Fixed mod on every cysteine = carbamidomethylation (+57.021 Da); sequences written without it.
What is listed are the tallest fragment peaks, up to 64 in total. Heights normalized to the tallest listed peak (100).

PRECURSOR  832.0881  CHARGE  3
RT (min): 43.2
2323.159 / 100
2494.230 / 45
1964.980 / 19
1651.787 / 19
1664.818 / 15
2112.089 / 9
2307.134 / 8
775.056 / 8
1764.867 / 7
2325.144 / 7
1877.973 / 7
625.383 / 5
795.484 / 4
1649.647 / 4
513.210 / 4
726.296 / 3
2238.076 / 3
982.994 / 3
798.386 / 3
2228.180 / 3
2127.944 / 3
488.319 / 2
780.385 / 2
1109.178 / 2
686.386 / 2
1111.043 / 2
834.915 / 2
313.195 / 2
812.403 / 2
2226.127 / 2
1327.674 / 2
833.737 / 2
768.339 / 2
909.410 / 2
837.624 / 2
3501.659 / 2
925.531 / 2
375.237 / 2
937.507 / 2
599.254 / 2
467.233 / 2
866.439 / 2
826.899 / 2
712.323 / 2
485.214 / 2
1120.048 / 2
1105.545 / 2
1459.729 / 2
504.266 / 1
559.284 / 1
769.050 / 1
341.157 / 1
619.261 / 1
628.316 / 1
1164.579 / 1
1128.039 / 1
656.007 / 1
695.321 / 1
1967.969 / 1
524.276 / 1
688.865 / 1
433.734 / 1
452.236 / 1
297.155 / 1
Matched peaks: 313.195 -> y5^2, 375.237 -> y3, 488.319 -> y4, 513.210 -> b5-NH3, 599.254 -> b6-H2O, 625.383 -> y5, 628.316 -> y11^2, 775.056 -> y21^3, 795.484 -> y7, 982.994 -> y18^2, 1651.787 -> y15, 1764.867 -> y16, 1877.973 -> y17, 1964.980 -> y18, 2112.089 -> y19, 2226.127 -> y20, 2323.159 -> y21, 2494.230 -> precursor
Interpretation: GNPNFSIIGHMADESEGIHLVTR
Match confidence: fairly high
PTMs: none | Chemical formula: C107H168N32O35S | Share of listed intensity explained: 69% | Source protein: Thiamine-monophosphate kinase (thiL, A5FLT7) | Position in protein: 309-331 | Species: Flavobacterium johnsoniae

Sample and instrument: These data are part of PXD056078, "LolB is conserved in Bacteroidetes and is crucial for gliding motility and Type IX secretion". Sample origin: Flavobacterium johnsoniae. Membranes pelleted by ultracentrifugation, inner membrane solubilized with N-lauroylsarcosine; FASP trypsin digestion; nanoElute2 60 min gradient, C18 25 cm column; timsTOF Pro PASEF; PEAKS label-free quantification. enzyme=trypsin. The peptides were measured on timsTOF Pro.